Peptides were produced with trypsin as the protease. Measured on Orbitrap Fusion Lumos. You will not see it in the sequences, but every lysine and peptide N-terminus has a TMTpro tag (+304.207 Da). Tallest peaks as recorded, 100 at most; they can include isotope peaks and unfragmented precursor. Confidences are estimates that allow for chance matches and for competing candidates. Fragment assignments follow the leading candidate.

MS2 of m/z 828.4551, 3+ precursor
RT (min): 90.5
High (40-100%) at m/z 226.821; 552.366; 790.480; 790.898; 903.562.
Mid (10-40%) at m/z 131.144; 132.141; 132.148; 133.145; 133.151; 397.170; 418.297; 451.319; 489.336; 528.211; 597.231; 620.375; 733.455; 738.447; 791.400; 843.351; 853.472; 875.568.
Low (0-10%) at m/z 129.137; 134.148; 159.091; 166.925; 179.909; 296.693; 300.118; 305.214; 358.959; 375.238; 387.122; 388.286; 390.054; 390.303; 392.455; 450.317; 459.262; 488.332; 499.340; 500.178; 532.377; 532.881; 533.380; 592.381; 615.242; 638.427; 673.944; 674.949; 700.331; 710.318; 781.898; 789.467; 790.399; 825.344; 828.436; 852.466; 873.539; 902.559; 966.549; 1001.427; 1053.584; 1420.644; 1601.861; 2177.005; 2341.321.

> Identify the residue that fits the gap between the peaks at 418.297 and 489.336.
Gap: 71.039 | Match: alanine (A) | Residue mass: 71.037

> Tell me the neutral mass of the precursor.
That works out to 2482.343 Da: (m/z − 1.00728) × 3.

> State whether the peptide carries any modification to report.
No, nothing to report.

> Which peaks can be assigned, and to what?
m/z 451.319: y1
m/z 552.366: y2
m/z 738.447: y3
m/z 853.472: y4
m/z 966.549: y5
m/z 1053.584: y6
m/z 790.898: y11++
m/z 418.297: b1
m/z 489.336: b2
m/z 620.375: b3
m/z 733.455: b4
m/z 790.480: b5
m/z 903.562: b6
m/z 781.898: y11-H2O++
m/z 390.303: a1
m/z 592.381: a3
m/z 875.568: a6
m/z 300.118: int(PSD)
m/z 397.170: int(PPSD)
m/z 528.211: int(PPSDM)
m/z 615.242: int(PPSDMS)
m/z 159.091: immonium W
m/z 305.214: tag ion
m/z 129.137: tag reporter
m/z 131.144: tag reporter
m/z 132.141: tag reporter
m/z 132.148: tag reporter
m/z 133.145: tag reporter
m/z 133.151: tag reporter
m/z 134.148: tag reporter
m/z 791.400: y11++ iso1

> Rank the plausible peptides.
IAMLGIPPSDMSIDWTK (0.99)

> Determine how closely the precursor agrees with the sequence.
Calculation gives m/z 828.4560, hence an error of -1.1 ppm.

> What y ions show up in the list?
y1, y2, y3, y4, y5, y6 and y11.

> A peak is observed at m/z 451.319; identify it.
Identity of m/z 451.319: y1 - the last residue (K), charge 1+.